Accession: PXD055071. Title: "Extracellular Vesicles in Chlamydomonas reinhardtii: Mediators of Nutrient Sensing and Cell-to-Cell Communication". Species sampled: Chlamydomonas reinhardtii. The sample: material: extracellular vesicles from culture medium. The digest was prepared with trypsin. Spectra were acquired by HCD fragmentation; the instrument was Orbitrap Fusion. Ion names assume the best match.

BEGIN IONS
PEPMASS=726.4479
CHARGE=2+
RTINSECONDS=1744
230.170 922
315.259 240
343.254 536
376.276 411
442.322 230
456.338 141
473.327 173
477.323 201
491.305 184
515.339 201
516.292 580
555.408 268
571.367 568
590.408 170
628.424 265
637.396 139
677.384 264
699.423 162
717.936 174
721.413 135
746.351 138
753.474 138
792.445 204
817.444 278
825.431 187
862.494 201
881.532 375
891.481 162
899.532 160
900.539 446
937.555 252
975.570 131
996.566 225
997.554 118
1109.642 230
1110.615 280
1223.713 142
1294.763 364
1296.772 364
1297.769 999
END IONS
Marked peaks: 376.276 y1 +K(tmt), 477.323 y2 +T, 590.408 y3 +L, 753.474 y4 +Y, 881.532 y5 +Q, 996.566 y6 +D, 1109.642 y7 +L, 343.254 b1 +(tmt)-L, 456.338 b2 +L, 571.367 b3 +D, 699.423 b4 +Q, 862.494 b5 +Y, 975.570 b6 +L, 315.259 a1, 717.936 p-17^2+, 230.170 cleaved tag
Match: (tmt)-LLDQYLTK(tmt), 0.99
Calculated monoisotopic mass: 1450.8801 Da
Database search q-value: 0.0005
Protein match: PsbP C-terminal domain-containing protein (CHLRE_08g362900v5, A0A2K3DGM6)
Position in protein: 150-157
Species: Chlamydomonas reinhardtii
Neutral mass: 1450.881 Da
Residues the ladder does not order: none
Further peaks fit a co-eluting peptide: (tmt)-IATLPPDFPPR (2+), giving 515.339 b3, 516.292 y4, 628.424 b4, 825.431 y7, 937.555 b7